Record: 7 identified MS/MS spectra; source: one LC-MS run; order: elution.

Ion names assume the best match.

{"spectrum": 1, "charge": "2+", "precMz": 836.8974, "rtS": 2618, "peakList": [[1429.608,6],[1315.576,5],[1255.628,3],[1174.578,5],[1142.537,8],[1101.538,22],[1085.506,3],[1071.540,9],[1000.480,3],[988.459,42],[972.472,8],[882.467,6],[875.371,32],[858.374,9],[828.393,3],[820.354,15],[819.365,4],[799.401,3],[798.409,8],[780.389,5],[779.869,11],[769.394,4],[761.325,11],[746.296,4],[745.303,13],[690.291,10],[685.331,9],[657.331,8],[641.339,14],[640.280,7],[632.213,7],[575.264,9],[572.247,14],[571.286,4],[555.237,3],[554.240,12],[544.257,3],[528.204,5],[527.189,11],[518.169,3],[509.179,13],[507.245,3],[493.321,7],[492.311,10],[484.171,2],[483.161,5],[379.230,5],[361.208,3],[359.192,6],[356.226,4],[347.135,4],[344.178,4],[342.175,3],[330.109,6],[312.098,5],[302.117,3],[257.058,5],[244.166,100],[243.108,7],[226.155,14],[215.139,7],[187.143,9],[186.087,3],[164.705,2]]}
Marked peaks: int NA (186.087), y2-18 (226.155), y2 (244.166), a2 (302.117), b2-18 (312.098), b2 (330.109), int K[+114.0429]I (356.226), y3 (359.192), a3 (544.257), b3-18 (554.240), b3 (572.247), y5 (575.264), b4 (685.331), y6 (690.291), y7 (761.325), b5 (798.409), y8 (875.371), y9 (988.459), y10 (1101.538), b11 (1429.608)
Top candidate: C[+125.0477]TK[+114.0429]IINADSEDPK
Assignment confidence: 0.90

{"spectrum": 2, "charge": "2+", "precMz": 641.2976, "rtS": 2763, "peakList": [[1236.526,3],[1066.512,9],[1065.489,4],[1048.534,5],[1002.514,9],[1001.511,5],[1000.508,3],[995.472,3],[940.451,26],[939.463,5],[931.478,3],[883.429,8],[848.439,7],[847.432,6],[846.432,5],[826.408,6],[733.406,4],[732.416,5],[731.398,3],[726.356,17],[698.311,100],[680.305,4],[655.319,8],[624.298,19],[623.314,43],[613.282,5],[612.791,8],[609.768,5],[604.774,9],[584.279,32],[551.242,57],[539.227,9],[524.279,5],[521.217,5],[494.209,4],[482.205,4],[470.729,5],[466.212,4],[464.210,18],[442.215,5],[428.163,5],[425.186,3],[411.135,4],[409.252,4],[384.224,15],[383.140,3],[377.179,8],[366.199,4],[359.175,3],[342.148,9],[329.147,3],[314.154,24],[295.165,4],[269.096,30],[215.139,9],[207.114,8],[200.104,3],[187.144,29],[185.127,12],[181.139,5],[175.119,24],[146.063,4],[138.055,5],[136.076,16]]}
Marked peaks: y1 (175.119), a2 (314.154), b2 (342.148), y3 (377.179), y4 (464.210), y7^2 (470.729), y5 (551.242), y6-18 (680.305), y6 (698.311), y7 (940.451)
Top candidate: C[+125.0477]IK[+114.0429]FSSSDR
Assignment confidence: 0.90

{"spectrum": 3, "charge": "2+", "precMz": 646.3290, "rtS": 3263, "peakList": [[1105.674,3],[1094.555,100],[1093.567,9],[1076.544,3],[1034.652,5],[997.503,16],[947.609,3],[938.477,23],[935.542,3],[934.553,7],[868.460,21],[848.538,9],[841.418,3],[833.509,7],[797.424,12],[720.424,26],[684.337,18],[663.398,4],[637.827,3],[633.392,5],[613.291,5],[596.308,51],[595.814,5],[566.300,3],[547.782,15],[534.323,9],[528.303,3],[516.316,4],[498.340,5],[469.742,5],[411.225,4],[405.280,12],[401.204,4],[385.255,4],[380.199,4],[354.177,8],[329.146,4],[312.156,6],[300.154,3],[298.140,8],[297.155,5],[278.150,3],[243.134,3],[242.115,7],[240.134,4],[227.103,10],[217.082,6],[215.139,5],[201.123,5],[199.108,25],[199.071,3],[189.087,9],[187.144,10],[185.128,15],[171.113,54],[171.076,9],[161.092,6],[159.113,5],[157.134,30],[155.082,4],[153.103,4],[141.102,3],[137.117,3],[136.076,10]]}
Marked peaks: b2 (354.177), y3 (385.255), y7^2 (469.742), y4 (498.340), y6 (841.418), y7 (938.477)
Top candidate: [-17.0265]-QK[+114.0429]PC[+125.0477]DLPLR
Assignment confidence: 0.90

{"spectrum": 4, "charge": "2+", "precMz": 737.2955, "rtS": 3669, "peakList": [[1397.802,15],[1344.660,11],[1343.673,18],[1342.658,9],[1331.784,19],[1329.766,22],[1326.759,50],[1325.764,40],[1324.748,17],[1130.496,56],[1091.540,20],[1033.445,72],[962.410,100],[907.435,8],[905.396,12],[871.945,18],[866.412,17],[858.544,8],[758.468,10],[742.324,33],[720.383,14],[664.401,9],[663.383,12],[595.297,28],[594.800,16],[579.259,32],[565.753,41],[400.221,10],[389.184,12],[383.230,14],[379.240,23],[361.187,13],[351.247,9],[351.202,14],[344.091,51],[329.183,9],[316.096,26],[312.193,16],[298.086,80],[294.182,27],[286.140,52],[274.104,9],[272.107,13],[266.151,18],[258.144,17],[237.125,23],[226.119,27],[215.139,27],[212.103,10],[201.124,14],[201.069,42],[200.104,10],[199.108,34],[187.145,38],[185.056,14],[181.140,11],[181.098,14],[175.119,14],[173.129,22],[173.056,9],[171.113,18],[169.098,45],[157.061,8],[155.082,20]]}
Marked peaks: a1 (201.069), int PAG (226.119), y2 (294.182), a2 (316.096), b2 (344.091), y3 (351.202), int PAGY (389.184), y9^2 (565.753), y4 (579.259), y5 (742.324), y6 (905.396), y7 (962.410), y8 (1033.445), y9 (1130.496)
Top candidate: C[+125.0477]DPAGYYC[+125.0477]GFK
Assignment confidence: 0.90

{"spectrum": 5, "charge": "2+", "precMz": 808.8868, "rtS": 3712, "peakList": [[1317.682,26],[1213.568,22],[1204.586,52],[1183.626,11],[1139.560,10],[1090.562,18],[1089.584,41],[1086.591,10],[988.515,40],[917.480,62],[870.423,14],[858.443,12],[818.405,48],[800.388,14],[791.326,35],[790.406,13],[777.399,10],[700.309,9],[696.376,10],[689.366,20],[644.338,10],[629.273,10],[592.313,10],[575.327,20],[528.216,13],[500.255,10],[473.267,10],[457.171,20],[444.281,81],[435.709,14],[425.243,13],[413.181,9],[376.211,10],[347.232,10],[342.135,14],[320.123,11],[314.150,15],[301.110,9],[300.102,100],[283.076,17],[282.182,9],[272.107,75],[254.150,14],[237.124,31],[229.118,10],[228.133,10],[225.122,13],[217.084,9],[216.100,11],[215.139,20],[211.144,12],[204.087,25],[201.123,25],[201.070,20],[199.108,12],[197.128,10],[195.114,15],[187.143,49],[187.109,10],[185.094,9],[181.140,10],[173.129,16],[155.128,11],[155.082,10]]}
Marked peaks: int SL-28 (173.129), int PS (185.094), int SL (201.123), int DT (217.084), int LD (229.118), a2 (272.107), b2 (300.102), y3 (347.232), b3 (413.181), y4 (444.281), b4 (528.216), y5 (575.327), y6 (689.366), b6 (700.309), precursor-17^2 (800.388), y7 (818.405), y8 (917.480), y9 (988.515), y11 (1204.586), y12 (1317.682)
Top candidate: AC[+125.0477]LDTAVENMPSLK
Assignment confidence: 0.90

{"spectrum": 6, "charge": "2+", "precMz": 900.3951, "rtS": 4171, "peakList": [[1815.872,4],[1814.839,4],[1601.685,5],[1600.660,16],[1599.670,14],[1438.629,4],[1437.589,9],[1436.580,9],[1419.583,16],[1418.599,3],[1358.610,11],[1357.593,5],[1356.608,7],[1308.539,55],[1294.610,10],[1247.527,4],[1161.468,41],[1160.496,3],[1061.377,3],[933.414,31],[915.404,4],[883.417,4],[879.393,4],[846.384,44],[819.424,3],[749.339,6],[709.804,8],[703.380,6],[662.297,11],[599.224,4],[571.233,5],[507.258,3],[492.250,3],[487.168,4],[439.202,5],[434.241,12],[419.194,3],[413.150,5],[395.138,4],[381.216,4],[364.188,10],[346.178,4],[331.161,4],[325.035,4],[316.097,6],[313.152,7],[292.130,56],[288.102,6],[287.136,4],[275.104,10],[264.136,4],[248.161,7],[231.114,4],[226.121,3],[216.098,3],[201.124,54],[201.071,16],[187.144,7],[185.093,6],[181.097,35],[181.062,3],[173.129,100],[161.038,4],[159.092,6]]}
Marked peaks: imm. W (159.092), a2 (173.129), int SP (185.093), b2 (201.124), y2 (248.161), int YQ-28 (264.136), int C[+125.0477]S-28 (288.102), int YQ (292.130), int C[+125.0477]S (316.097), b3-18 (346.178), b3 (364.188), int C[+125.0477]SP-18 (395.138), int C[+125.0477]SP (413.150), y3 (434.241), int YQF (439.202), b4 (492.250), y4 (662.297), y10-18^2 (709.804), y5 (749.339), y6 (846.384), y7-18 (915.404), y7 (933.414), y8 (1161.468), y9 (1308.539), y10-18 (1418.599), y10-17 (1419.583), y10 (1436.580), y10 iso1 (1437.589), y11 (1599.670), y11 iso1 (1600.660)
Top candidate: TVYQFC[+125.0477]SPSC[+125.0477]WTK
Assignment confidence: 0.90

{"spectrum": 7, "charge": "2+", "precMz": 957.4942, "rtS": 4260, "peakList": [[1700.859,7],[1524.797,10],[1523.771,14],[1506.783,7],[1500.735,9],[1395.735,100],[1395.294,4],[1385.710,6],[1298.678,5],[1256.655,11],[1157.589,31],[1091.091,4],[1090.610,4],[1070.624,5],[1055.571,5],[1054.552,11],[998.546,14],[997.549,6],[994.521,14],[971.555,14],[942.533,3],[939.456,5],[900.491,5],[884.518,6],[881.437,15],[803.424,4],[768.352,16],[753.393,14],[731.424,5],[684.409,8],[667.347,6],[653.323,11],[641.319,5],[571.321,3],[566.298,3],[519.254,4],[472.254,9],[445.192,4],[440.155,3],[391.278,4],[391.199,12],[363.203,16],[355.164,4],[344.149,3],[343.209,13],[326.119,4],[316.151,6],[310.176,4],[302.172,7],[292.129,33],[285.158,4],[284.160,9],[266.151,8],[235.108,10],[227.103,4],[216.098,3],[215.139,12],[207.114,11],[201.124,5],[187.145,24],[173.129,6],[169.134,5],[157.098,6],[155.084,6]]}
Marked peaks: int GV (157.098), int TV-28 (173.129), int TV (201.124), a2 (207.114), int EP (227.103), b2 (235.108), int GVQ (285.158), b3 (292.129), int PC[+125.0477] (326.119), y3 (343.209), a4 (363.203), b4 (391.199), y4 (472.254), b5 (519.254), y5 (571.321), y6 (684.409), y13-18^2 (753.393), y14-17^2 (803.424), y8 (884.518), y9 (971.555), y10 (1070.624), y11 (1298.678), y12 (1395.735), y13-17 (1506.783)
Top candidate: SFGVQPC[+125.0477]VSTVLVEPAR
Assignment confidence: 0.90
Further peaks fit a co-eluting peptide: TLSLDEVYLIDSGAQYK, charge 2, m/z 958.00; its peaks: b2 (215.139), b3 (302.172), y2 (310.176), y5 (566.298), y6 (653.323), y7 (768.352), y8 (881.437), y9 (994.521), y10 (1157.589), y11 (1256.655)

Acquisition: This one is from Homo sapiens. The study asks how cells tolerate RNA damage caused by the chemotherapeutic nucleoside analogue azacytidine, and identifies RNF25 as a resistance factor and GCN1/GCN2 as mediators of the integrated stress response. Triple-SILAC-labelled HAP1 cells of different genotypes (control AAVS, RNF25, GCN1 or GCN2 knockout) were treated with cytidine or azacytidine for 4 hours. Labels were pooled, and ubiquitylome (diGly) and phosphoproteome enrichments were analysed. Cleaved with trypsin. Note that the data were acquired on Q Exactive Plus with HCD fragmentation.